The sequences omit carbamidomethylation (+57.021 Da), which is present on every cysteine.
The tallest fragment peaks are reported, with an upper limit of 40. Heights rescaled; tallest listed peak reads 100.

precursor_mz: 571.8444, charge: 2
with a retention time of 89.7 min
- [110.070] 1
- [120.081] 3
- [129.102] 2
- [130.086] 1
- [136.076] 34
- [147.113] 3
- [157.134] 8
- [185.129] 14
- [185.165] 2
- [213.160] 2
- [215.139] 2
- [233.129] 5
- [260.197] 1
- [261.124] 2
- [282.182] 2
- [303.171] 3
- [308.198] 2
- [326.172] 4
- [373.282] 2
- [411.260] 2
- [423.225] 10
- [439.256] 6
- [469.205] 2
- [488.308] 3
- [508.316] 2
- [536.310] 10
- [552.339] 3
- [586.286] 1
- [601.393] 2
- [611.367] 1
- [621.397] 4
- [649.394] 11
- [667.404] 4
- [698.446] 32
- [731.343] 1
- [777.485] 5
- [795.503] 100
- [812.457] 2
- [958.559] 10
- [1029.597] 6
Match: IAYPPLDLIK
Conf.: firm
Mods: none | Formula: C56H91N11O14 | Backbone bonds with an ion: 9 of 9 | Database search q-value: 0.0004
Explained peaks:
- [110.070] 1 <unknown>
- [120.081] 3 <unknown>
- [129.102] 2 <y1-H2O>
- [130.086] 1 <y1-NH3>
- [136.076] 34 <imm Y>
- [147.113] 3 <y1>
- [157.134] 8 <a2>
- [185.129] 14 <b2>
- [185.165] 2 <unknown>
- [213.160] 2 <unknown>
- [215.139] 2 <unknown>
- [233.129] 5 <YP-CO internal>
- [260.197] 1 <y2>
- [261.124] 2 <YP internal>
- [282.182] 2 <unknown>
- [303.171] 3 <unknown>
- [308.198] 2 <PPL internal>
- [326.172] 4 <PLD internal>
- [373.282] 2 <y3>
- [411.260] 2 <unknown>
- [423.225] 10 <PPLD internal>
- [439.256] 6 <PLDL internal>
- [469.205] 2 <unknown>
- [488.308] 3 <y4>
- [508.316] 2 <unknown>
- [536.310] 10 <PPLDL internal>
- [552.339] 3 <PLDLI internal>
- [586.286] 1 <unknown>
- [601.393] 2 <y5>
- [611.367] 1 <unknown>
- [621.397] 4 <unknown>
- [649.394] 11 <PPLDLI internal>
- [667.404] 4 <unknown>
- [698.446] 32 <y6>
- [731.343] 1 <unknown>
- [777.485] 5 <y7-H2O>
- [795.503] 100 <y7>
- [812.457] 2 <unknown>
- [958.559] 10 <y8>
- [1029.597] 6 <y9>

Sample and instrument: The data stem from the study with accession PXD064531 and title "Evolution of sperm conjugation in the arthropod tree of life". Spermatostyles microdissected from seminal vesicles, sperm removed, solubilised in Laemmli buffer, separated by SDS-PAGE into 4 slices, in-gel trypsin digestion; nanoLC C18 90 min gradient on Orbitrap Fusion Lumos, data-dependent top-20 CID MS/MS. Conditions of this sample: organism: Cuerna striata; material: spermatostyles (pooled from several males); extract: SDS-PAGE gel slice, in-gel tryptic digest; fraction: gel slice 3. Protease used: trypsin. Mass spectrometer used: Orbitrap Fusion Lumos.